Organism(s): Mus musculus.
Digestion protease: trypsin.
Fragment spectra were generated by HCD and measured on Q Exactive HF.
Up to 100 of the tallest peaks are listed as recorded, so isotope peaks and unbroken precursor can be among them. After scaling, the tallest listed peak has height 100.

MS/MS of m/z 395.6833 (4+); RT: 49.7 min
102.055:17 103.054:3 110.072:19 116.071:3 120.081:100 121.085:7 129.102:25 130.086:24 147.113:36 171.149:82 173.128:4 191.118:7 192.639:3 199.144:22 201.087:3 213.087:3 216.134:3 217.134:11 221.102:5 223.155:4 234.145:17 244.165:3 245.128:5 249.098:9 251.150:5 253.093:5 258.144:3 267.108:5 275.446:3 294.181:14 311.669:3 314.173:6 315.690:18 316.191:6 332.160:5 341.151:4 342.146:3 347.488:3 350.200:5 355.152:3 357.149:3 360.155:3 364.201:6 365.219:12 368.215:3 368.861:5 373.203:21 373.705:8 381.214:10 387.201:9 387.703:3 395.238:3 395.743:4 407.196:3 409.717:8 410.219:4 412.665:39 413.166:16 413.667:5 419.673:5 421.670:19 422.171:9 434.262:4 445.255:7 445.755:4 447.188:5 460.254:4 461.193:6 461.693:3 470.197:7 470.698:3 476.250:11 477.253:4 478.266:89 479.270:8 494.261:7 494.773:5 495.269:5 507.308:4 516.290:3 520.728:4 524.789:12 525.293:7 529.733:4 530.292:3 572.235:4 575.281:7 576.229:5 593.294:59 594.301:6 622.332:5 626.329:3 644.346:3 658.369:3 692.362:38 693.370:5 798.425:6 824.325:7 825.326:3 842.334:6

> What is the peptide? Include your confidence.
EHWHHDPFEAFK
Posterior probability: 99%
Other candidates: none in contention

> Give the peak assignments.
  102.055 a1
  110.072 imm(H)
  120.081 imm(F)
  121.085 imm(F) iso1
  129.102 y1-H2O
  130.086 y1-NH3
  147.113 y1
  249.098 b2-H2O
  267.108 b2
  294.181 y2
  355.152 b5-H2O++
  360.155 DPF internal
  365.219 y3
  412.665 b6-H2O++
  413.166 b6-H2O++ iso1
  413.667 b6-H2O++ iso2
  421.670 b6++
  422.171 b6++ iso1
  461.193 b7-H2O++
  461.693 b7-H2O++ iso1
  470.197 b7++
  470.698 b7++ iso1
  476.250 y4-H2O
  477.253 y4-H2O iso1
  494.261 y4
  572.235 b4-H2O
  576.229 WHHD internal
  824.325 b6-H2O
  825.326 b6-H2O iso1
  842.334 b6
Likely co-fragmented peptide: VVDPFSK (2+, m/z 396.22): b2 199.144, y2 234.145, b3 314.173, y3 381.214, y4 478.266, y5 593.294, y6 692.362